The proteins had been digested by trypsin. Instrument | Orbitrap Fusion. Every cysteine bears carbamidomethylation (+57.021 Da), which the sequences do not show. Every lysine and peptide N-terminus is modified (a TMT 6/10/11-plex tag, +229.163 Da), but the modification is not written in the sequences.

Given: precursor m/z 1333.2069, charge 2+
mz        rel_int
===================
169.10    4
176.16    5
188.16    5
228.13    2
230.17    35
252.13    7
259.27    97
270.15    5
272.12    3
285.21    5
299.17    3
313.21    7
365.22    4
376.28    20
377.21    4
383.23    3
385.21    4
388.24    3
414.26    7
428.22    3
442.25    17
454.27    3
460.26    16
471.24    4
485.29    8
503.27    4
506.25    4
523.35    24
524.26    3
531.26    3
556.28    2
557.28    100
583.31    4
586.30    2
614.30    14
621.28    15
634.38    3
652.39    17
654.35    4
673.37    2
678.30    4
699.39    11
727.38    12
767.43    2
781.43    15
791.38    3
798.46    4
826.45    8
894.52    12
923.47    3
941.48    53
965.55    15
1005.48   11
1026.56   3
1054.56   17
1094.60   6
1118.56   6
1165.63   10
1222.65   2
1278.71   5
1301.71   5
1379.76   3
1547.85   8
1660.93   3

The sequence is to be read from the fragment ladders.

The precursor appears at m/z 1333.2069 with charge 2+; its neutral mass is 2664.399 Da.

The y series goes from the C-terminus, and its starting value is water plus a proton (19.018):
y1 376.28: +357.26 = K(+229.16)
y2 523.35: +147.07 = F
y3 652.39: +129.04 = E
y4 781.43: +129.04 = E
y5 894.52: +113.09 = L/I
y6 965.55: +71.03 = A
y7 1094.60: +129.05 = E
y8 1165.63: +71.03 = A
y9 1278.71: +113.08 = L/I
y10 1379.76: +101.05 = T
y12 1547.85: +168.09 = a gap consistent with A + P
y13 1660.93: +113.08 = L/I
The gap from the last y ion to the whole peptide (MH+) is 1004.48, which corresponds to a gap of unknown composition

We read the b series from the N-terminus, starting from a proton (1.007):
b1 377.21: +376.20 = M(+15.99) with the terminal +229.16
b2 506.25: +129.04 = E
b3 621.28: +115.03 = perhaps D
b4 678.30: +57.02 = G
b5 791.38: +113.08 = L/I
b7 1005.48: +214.10 = a gap consistent with D + V
b8 1118.56: +113.08 = L/I

These steps get as far as M(ox)E[gap 115.03]GL[gap 214.10]L[gap 168.09]TLAEALEEFK, leaving the gaps open. Each L may be isoleucine.

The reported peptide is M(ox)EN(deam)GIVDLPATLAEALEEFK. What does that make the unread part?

Gap 115.03 -> N(deam) (115.027)
Gap 214.10 -> VD (214.095)
Gap 168.09 -> PA (168.090)
Peptide mass: 2664.397 Da (calculated).

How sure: 99%
Ion assignments:
y1	376.28
y2	523.35
y3	652.39
y4	781.43
y5	894.52
y6	965.55
y7	1094.60
y8	1165.63
y9	1278.71
y10	1379.76
y12	1547.85
y13	1660.93
b1	377.21
b2	506.25
b3	621.28
b4	678.30
b5	791.38
b7	1005.48
b8	1118.56
y3-H2O	634.38
b2-CH4SO	442.25
b3-CH4SO	557.28
b4-CH4SO	614.30
b5-CH4SO	727.38
b6-CH4SO	826.45
b7-CH4SO	941.48
b8-CH4SO	1054.56
b10-CH4SO	1222.65
internal PAT-H2O	252.13
internal PAT	270.15
internal AEA	272.12
internal LPAT	383.23
internal N(deam)GIV	385.21
internal PATLA	454.27
internal PATLAE	583.31
whole tag	230.17